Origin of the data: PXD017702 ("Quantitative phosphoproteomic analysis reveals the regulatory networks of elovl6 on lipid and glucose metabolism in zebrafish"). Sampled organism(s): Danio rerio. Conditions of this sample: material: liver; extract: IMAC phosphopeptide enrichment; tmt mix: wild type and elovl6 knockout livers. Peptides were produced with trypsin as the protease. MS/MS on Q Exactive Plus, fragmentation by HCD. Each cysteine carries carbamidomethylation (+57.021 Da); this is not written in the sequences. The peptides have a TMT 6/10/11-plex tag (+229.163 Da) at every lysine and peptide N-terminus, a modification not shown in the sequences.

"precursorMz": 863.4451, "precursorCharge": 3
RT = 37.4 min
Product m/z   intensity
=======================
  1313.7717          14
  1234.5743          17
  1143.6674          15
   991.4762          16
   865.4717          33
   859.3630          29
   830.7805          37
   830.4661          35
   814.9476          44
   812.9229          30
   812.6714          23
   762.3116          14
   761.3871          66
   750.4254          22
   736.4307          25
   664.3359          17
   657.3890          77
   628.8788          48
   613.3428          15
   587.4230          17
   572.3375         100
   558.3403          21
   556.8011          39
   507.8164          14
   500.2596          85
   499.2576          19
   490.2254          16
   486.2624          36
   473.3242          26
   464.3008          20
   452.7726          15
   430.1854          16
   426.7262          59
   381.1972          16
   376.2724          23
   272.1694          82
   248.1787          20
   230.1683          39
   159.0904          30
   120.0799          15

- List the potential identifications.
  KGSPVSEIGWETPPPES[Phospho]PR
Posterior probability: 0.99

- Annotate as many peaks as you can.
  m/z 159.0904: imm W
m/z 230.1683: tag ion
m/z 272.1694: y2
m/z 381.1972: y7-H3PO4(2+)
m/z 430.1854: y7(2+)
m/z 464.3008: b5(2+)
m/z 507.8164: b6(2+)
m/z 572.3375: b7(2+)
m/z 587.4230: b1
m/z 628.8788: b8(2+)
m/z 657.3890: b9(2+)
m/z 664.3359: y6-H3PO4
m/z 750.4254: b10(2+)
m/z 761.3871: y7-H3PO4
m/z 762.3116: y6
m/z 814.9476: b11(2+)
m/z 830.7805: parent-H3PO4(3+)
m/z 859.3630: y7
m/z 865.4717: b12(2+)
m/z 991.4762: y9-H3PO4
m/z 1143.6674: b7
m/z 1234.5743: y11-H3PO4
m/z 1313.7717: b9

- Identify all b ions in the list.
  b1, b5, b6, b7, b8, b9, b10, b11 and b12.